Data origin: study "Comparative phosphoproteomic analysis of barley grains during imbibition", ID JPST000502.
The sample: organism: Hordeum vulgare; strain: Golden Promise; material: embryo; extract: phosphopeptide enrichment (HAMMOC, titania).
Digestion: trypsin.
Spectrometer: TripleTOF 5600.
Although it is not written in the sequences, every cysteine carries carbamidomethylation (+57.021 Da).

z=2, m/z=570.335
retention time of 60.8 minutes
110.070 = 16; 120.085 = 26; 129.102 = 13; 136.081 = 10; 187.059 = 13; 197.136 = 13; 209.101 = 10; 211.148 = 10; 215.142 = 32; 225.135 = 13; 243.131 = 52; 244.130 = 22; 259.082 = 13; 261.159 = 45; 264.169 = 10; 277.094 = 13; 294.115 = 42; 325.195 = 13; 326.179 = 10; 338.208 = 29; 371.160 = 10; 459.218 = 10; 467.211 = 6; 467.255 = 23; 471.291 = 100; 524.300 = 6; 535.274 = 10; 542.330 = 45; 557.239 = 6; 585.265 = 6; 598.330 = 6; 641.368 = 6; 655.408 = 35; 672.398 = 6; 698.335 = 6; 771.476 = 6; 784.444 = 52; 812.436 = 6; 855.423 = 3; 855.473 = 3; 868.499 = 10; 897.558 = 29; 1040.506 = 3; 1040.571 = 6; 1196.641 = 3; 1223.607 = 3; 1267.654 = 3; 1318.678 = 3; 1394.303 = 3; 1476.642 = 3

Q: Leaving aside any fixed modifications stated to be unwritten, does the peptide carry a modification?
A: No modifications to list.

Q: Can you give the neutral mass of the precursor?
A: It comes to 1138.655 Da, via (m/z − 1.00728) × 2.

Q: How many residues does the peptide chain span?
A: It contains 10 residues.

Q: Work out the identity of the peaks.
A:
mz,ion
261.159,y2 +NK
471.291,y4 +PI
542.330,y5 +A
655.408,y6 +L
784.444,y7 +E
897.558,y8 +L
243.131,b2 +EL
129.102,y1-H2O
244.130,y2-NH3
338.208,b3-H2O
467.255,b4-H2O
215.142,a2

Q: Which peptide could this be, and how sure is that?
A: {"ELLELAPINK": "confident"}

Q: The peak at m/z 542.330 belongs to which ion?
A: That peak, m/z 542.330, is y5: the last 5 residues (APINK), charge 1+.